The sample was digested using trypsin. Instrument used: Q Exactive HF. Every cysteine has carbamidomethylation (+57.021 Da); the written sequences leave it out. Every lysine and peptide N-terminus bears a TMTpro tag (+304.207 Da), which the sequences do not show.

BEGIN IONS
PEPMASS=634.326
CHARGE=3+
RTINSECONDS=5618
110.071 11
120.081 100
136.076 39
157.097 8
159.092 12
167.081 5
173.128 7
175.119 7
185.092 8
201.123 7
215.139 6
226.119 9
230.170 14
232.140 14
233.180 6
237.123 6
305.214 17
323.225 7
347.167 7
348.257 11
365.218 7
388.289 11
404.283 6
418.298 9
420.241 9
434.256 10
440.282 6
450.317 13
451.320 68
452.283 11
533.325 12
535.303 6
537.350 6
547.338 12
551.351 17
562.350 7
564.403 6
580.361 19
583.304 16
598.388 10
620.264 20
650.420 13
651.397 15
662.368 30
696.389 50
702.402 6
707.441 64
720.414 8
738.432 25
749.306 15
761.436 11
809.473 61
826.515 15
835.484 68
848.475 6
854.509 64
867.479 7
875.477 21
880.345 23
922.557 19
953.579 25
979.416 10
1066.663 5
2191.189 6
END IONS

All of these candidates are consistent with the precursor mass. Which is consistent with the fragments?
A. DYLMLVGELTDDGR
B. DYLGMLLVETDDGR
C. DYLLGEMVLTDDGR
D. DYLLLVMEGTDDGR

It is D, DYLLLVMEGTDDGR. Matched b and y ions per candidate: 6 for A, 6 for B, 7 for C and 12 for D.

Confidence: 0.99
Fragment assignments: 136.076 -> imm. Y; 175.119 -> y1; 232.140 -> y2; 305.214 -> whole tag; 347.167 -> y3; 420.241 -> b1; 583.304 -> b2; 620.264 -> y6; 696.389 -> b3; 749.306 -> y7; 809.473 -> b4; 880.345 -> y8; 922.557 -> b5; 979.416 -> y9